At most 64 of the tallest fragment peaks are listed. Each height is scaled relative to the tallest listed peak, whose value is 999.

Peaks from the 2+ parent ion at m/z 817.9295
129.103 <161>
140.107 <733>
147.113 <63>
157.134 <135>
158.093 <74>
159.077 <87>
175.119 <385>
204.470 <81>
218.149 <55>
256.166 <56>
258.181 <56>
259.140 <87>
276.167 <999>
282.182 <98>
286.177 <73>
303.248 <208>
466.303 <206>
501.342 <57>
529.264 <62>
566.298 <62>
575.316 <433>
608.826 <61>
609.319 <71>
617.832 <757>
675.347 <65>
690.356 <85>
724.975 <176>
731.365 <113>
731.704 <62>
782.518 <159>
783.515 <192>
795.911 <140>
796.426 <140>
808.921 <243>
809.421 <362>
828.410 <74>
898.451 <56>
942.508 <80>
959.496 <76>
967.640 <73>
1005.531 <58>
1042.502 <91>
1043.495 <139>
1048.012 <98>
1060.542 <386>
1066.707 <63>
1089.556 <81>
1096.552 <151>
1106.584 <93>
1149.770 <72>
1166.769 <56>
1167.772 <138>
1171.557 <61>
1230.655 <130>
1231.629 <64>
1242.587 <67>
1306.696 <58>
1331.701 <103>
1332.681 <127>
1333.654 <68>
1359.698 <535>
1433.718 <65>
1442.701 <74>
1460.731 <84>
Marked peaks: 157.134: a(1); 158.093: y(1)-NH3; 175.119: y(1); 258.181: a(2); 259.140: y(2)-NH3; 276.167: y(2); 286.177: b(2); 529.264: b(4); 566.298: b(9)++; 575.316: y(5); 608.826: y(10)-H2O++; 609.319: y(10)-NH3++; 617.832: y(10)++; 675.347: y(11)++; 808.921: parent-H2O++; 809.421: parent-NH3++; 942.508: y(8)-NH3; 1060.542: b(8); 1089.556: y(9)-NH3; 1106.584: y(9); 1230.655: b(10); 1331.701: a(11); 1332.681: y(11)-NH3; 1359.698: b(11); 1433.718: y(12)-NH3; 1460.731: b(12)
Candidate sequences:
* K[Propionyl]TDQFLRDAVETR, 85%
Calculated mass: 1633.8424 Da | Error: +1.3 ppm | Share of listed intensity explained: 56% | Backbone bonds with an ion: 8 of 12 | Precursor neutral mass: 1633.844 Da | Residues the ladder does not order: K1-T2, F5-D8

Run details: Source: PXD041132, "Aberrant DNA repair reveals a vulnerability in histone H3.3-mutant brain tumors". The biological source of the sample is Homo sapiens. Enzymatic digestion was performed using trypsin. Run on Q Exactive HF, fragmented with HCD.